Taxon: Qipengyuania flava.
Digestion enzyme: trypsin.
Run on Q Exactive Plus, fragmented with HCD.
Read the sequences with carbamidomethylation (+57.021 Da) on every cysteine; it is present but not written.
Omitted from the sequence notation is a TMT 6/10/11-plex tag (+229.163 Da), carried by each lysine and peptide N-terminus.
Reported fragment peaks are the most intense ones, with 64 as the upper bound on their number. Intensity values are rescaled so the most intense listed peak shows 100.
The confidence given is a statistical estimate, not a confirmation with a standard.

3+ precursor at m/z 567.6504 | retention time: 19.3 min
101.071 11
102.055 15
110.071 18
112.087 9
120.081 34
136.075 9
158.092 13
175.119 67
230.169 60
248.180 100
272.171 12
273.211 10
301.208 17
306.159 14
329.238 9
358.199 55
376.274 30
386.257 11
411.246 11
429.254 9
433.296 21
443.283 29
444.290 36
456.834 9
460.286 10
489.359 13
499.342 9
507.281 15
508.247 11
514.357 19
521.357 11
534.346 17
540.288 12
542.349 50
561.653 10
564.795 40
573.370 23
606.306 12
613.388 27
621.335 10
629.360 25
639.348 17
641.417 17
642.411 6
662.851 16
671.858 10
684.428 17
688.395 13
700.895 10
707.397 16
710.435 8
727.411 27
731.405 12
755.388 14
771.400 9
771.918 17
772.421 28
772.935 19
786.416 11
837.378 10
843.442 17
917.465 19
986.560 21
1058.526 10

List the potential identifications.
VRDDGLQDLTIAR
Match probability: 90%

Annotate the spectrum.
175.119 y1
230.169 tag ion
358.199 b4++
564.795 b8++
573.370 y5
986.560 y9
662.851 b10-H2O++
507.281 b7++
755.388 b5-NH3
688.395 y6
158.092 y1-NH3
101.071 imm. Q
460.286 y4
561.653 precursor-H2O+++
671.858 b10++
621.335 b9++
112.087 imm. R-NH3
329.238 b1

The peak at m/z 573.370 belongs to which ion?
m/z 573.370 is identified as y5, representing the last 5 residues (LTIAR), charge 1+.